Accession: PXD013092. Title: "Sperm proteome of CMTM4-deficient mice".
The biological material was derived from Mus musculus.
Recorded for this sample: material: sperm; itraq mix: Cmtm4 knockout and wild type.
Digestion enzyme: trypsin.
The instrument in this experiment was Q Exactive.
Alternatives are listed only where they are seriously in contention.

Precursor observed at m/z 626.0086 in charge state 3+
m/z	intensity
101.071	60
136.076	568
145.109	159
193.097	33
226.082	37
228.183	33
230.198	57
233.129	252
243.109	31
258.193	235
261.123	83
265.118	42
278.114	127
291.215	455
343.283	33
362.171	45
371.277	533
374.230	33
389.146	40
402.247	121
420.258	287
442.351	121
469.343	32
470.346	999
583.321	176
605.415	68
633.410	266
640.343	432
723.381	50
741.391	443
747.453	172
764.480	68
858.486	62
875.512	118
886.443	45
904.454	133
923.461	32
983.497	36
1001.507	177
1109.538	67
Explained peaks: y1 +K[+144.1021] = 291.215; y2 +E = 420.258; y3 +Y = 583.321; y4 +G = 640.343; y5 +T = 741.391; y6 +Y = 904.454; y7 +P = 1001.507; b1 +[+144.1021]-I = 258.193; b2 +I = 371.277; b3 +V = 470.346; b4 +Y = 633.410; b5 +N = 747.453; b6 +Q = 875.512; y2-H2O = 402.247; y5-H2O = 723.381; y6-H2O = 886.443; y7-H2O = 983.497; b6-NH3 = 858.486; a1 = 230.198; a2 = 343.283; a3 = 442.351; a4 = 605.415; internal-PY-CO = 233.129; internal-NQ = 243.109; internal-PY = 261.123; internal-YT = 265.118; internal-YN = 278.114; internal-PYT = 362.171; Imm-Q = 101.071; Imm-Y = 136.076; whole tag = 145.109
Sequence: [+144.1021]-IIVYNQPYTGYEK[+144.1021], probability 99%
Modifications: an iTRAQ 4-plex tag on the N-terminus and an iTRAQ 4-plex tag on K13
Formula: C83[13C]6H134N18[15N]2O24
Monoisotopic mass: 1875.0022 Da
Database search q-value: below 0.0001
Organism: Mus musculus
Observed mass: 1875.004 Da